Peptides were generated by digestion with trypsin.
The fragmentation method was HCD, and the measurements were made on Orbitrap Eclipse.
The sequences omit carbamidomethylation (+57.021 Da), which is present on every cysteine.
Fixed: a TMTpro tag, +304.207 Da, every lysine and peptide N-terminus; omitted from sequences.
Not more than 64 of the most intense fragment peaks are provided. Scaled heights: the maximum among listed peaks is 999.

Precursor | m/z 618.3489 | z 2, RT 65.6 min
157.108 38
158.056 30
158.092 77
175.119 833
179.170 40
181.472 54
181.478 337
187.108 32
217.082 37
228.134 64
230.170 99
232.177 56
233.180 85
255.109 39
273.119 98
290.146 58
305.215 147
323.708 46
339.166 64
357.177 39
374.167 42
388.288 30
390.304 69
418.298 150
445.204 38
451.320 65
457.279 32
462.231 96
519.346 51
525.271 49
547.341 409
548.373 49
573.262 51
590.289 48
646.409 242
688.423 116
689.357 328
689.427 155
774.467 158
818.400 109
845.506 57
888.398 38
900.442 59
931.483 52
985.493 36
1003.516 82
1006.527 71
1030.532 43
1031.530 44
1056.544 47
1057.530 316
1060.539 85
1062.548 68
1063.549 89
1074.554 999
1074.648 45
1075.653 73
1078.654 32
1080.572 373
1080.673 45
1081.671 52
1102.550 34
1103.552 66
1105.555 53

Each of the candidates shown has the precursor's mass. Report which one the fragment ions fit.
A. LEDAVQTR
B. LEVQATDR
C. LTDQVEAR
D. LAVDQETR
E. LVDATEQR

B, namely LEVQATDR.

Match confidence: confident
Peak annotations: y1 (175.119) | b2 (547.341) | y6 (689.357) | b3 (646.409) | b4 (774.467) | b1 (418.298) | whole tag (305.215) | y7 (818.400) | y2-NH3 (273.119) | y4 (462.231) | y1-NH3 (158.092) | a1 (390.304) | internal EVQ-H2O (339.166) | y2 (290.146) | b5 (845.506) | y5-NH3 (573.262) | a2 (519.346) | y5 (590.289) | y3-NH3 (374.167) | internal EVQ (357.177) | y1-H2O (157.108) | y4-NH3 (445.204)